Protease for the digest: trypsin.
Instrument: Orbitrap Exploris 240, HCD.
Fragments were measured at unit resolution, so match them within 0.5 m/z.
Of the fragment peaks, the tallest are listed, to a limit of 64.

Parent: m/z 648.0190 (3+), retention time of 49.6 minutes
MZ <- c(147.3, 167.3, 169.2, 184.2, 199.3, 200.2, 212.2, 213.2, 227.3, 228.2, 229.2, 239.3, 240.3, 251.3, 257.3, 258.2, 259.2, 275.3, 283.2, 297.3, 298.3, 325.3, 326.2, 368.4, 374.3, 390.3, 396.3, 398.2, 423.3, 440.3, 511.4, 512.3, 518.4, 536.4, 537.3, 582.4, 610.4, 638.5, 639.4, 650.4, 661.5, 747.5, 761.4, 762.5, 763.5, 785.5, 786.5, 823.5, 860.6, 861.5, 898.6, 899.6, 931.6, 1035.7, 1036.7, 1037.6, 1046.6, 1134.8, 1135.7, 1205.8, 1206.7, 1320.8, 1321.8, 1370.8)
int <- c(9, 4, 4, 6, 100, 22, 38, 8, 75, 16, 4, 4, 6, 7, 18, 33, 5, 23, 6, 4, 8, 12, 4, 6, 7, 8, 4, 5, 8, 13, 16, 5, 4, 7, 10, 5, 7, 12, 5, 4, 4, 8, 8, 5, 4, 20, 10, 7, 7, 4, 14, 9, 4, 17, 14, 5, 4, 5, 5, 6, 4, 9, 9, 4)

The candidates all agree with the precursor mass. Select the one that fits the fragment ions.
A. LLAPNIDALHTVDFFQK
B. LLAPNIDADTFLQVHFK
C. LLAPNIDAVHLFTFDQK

C, sequence LLAPNIDAVHLFTFDQK. A count of matched b and y ions gives 9 for A, 7 for B and 14 for C.

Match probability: 99%
Peak assignments: y1 at 147.3, a2 at 199.3, b2 at 227.3, y2-H2O at 257.3, y2-NH3 at 258.2, y2 at 275.3, b3 at 298.3, y3 at 390.3, y8++ at 518.4, y4 at 537.3, y5 at 638.5, y5 M+1 at 639.4, y6 at 785.5, y6 M+1 at 786.5, y7 at 898.6, y7 M+1 at 899.6, y8 at 1035.7, y8 M+1 at 1036.7, y9 at 1134.8, y10 at 1205.8, y10 M+1 at 1206.7, y11 at 1320.8, y11 M+1 at 1321.8